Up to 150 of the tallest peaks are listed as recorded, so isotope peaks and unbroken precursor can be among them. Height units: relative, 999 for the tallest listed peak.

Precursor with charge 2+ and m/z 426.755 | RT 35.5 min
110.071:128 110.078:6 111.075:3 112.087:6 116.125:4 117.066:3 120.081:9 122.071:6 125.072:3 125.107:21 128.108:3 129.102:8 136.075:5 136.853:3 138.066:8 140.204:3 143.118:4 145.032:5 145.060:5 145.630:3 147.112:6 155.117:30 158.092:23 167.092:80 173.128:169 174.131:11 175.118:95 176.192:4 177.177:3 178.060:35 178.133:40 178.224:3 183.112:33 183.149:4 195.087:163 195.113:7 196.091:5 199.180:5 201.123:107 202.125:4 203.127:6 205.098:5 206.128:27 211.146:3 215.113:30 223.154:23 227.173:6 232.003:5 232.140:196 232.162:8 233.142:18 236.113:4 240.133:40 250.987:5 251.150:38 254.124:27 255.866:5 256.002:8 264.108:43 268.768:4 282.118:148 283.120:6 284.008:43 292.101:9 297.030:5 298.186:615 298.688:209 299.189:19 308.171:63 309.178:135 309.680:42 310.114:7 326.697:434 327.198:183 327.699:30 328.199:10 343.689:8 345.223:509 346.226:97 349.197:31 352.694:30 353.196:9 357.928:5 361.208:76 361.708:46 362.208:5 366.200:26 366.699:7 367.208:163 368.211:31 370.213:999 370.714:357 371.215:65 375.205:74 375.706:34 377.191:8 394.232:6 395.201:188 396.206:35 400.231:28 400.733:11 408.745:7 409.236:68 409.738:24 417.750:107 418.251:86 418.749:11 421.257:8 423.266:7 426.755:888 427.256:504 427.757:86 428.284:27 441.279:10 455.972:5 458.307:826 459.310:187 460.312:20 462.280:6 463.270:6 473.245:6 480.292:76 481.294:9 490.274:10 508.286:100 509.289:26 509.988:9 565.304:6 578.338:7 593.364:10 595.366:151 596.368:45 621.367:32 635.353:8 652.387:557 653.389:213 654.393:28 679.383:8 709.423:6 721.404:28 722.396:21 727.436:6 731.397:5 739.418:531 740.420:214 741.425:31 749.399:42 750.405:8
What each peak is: 175.118 y1 +R, 232.140 y2 +G, 345.223 y3 +L, 458.307 y4 +L, 595.366 y5 +H, 298.186 y5^2+, 652.387 y6 +G, 326.697 y6^2+, 739.418 y7 +S, 370.213 y7^2+, 201.123 b2 +LS, 395.201 b4 +GH, 508.286 b5 +L, 621.367 b6 +L, 158.092 y1-NH3, 215.113 y2-NH3, 441.279 y4-NH3, 578.338 y5-NH3, 721.404 y7-H2O, 722.396 y7-NH3, 361.208 y7-H2O^2+, 183.112 b2-H2O, 240.133 b3-H2O, 377.191 b4-H2O, 490.274 b5-H2O, 173.128 a2, 367.208 a4, 480.292 a5, 417.750 p-H2O^2+, 426.755 p^2+, 117.066 SG-CO internal, 145.060 SG internal, 167.092 GH-CO internal, 195.087 GH internal, 199.180 LL-CO internal, 223.154 HL-CO internal, 227.173 LL internal, 251.150 HL internal, 264.108 SGH-H2O internal, 282.118 SGH internal, 308.171 GHL internal, 421.257 GHLL internal, 110.071 Imm-H, 112.087 Imm-R-NH3, 111.075 Imm-H isotope, 174.131 a2 isotope, 196.091 GH internal isotope, 202.125 b2 isotope, 233.142 y2 isotope, 283.120 SGH internal isotope, 298.688 y5^2+ isotope, 299.189 y5^2+ 2nd isotope, 327.198 y6^2+ isotope, 327.699 y6^2+ 2nd isotope, 328.199 y6^2+ 3rd isotope, 346.226 y3 isotope, 361.708 y7-H2O^2+ isotope, 362.208 y7-H2O^2+ 2nd isotope, 368.211 a4 isotope, 370.714 y7^2+ isotope, 371.215 y7^2+ 2nd isotope, 396.206 b4 isotope, 418.251 p-H2O^2+ isotope, 418.749 p-H2O^2+ 2nd isotope, 427.256 p^2+ isotope, 427.757 p^2+ 2nd isotope, 459.310 y4 isotope, 460.312 y4 2nd isotope, 481.294 a5 isotope, 509.289 b5 isotope, 596.368 y5 isotope, 653.389 y6 isotope, 654.393 y6 2nd isotope, 740.420 y7 isotope, 741.425 y7 2nd isotope
Candidate: LSGHLLGR
Probability: 0.99
Other candidates: none
Mods: none; Formula: C37H65N13O10; Calculated monoisotopic mass: 851.4977 Da; Matched intensity: 90%; Bond coverage: 7 of 7; From protein: Alkyldihydroxyacetonephosphate synthase, peroxisomal (AGPS, O00116); Organism: Homo sapiens; Neutral mass: 851.495 Da

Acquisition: This sample is of Homo sapiens origin. Fragmentation used: HCD.